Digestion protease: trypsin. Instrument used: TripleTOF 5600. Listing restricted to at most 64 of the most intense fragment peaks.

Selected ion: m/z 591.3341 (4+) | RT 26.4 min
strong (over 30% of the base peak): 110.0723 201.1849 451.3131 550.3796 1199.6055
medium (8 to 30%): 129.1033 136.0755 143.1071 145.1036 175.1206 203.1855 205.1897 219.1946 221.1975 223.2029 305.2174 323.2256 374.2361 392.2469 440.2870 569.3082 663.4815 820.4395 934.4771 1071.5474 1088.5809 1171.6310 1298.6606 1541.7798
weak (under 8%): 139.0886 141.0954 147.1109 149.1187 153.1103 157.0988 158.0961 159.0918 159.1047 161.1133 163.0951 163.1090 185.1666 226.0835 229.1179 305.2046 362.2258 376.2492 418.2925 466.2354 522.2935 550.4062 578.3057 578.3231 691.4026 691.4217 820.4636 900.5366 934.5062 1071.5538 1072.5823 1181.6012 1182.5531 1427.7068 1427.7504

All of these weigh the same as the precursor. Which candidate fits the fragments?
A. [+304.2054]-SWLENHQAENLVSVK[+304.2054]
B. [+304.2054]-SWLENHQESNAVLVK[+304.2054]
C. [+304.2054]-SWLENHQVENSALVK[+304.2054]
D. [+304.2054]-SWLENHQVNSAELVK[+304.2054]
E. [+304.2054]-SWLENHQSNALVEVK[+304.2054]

[+304.2054]-SWLENHQVENSALVK[+304.2054], option C. Matched b and y ions by option: 9 for A, 10 for B, 13 for C, 11 for D and 9 for E.

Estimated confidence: 90%
Peak labels: y1+ (451.31); y2+ (550.38); y3+ (663.48); b1+ (392.25); b2+ (578.32); b3+ (691.40); b4+ (820.44); b5+ (934.51); b6+ (1071.55); b7+ (1199.61); b8+ (1298.66); b9+ (1427.71); b10+ (1541.78); b7-H2O+ (1181.60); imm. H (110.07); imm. W (159.09)